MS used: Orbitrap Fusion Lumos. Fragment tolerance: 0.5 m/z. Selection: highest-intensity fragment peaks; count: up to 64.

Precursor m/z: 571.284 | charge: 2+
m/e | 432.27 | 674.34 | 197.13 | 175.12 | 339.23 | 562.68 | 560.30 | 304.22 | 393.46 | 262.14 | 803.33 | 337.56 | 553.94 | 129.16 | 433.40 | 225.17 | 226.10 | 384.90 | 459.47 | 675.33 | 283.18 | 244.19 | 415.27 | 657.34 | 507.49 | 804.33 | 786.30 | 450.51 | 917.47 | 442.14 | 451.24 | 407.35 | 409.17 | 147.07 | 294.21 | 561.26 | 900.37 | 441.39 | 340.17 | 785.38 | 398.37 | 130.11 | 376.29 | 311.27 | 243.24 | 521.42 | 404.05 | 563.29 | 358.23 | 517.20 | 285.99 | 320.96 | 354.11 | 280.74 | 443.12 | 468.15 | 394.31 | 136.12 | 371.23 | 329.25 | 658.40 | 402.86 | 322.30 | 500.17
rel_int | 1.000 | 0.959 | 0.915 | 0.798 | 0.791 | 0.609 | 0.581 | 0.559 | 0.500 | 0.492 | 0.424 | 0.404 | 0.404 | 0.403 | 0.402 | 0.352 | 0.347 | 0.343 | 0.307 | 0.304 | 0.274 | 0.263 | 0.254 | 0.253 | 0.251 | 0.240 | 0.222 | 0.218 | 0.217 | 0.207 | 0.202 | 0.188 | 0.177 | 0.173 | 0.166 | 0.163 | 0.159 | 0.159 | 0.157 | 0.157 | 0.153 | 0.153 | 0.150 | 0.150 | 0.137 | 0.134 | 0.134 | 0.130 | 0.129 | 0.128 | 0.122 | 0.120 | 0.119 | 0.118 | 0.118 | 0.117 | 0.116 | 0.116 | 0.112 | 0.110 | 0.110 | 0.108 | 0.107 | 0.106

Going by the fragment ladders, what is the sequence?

A precursor at m/z 571.284 with charge 2+ means a neutral mass of 1140.553 Da.

y fragments, read from the C-terminus, starting with one water and one proton (19.018):
y1 175.12: +156.10 = R
y2 304.22: +129.10 = E
y3 432.27: +128.05 = K/Q
y4 560.30: +128.03 = K/Q
y5 674.34: +114.04 = N
y6 803.33: +128.99 = E
y7 917.47: +114.14 = N
The last y ion falls 224.09 short of MH+, which corresponds to a gap that could be H + S

From the N-terminus, the b series, with one proton (1.007) as its origin:
b2 225.17: +224.16 = a gap that could be H + S
b3 339.23: +114.06 = N
b4 468.15: +128.92 = E

Reading, N- to C-terminus: [224.16]NEN(K/Q)(K/Q)ER (unresolved stretches are given as masses).

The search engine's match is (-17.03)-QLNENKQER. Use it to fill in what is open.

- (-17.03)-QL: calculated 224.116, observed 224.16
Peptide mass: 1140.552 Da (calculated).

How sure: confident
Annotated peaks: 432.27 -> y3, 674.34 -> y5, 197.13 -> a2, 175.12 -> y1, 339.23 -> b3, 562.68 -> p-18^2, 560.30 -> y4, 304.22 -> y2, 803.33 -> y6, 433.40 -> y3 13C, 225.17 -> b2, 459.47 -> y7^2, 675.33 -> y5 13C, 657.34 -> y5-17, 804.33 -> y6 13C, 917.47 -> y7, 451.24 -> b4-17, 561.26 -> y4 13C, 785.38 -> y6-18, 311.27 -> a3, 280.74 -> y4^2, 468.15 -> b4, 658.40 -> y5-17 13C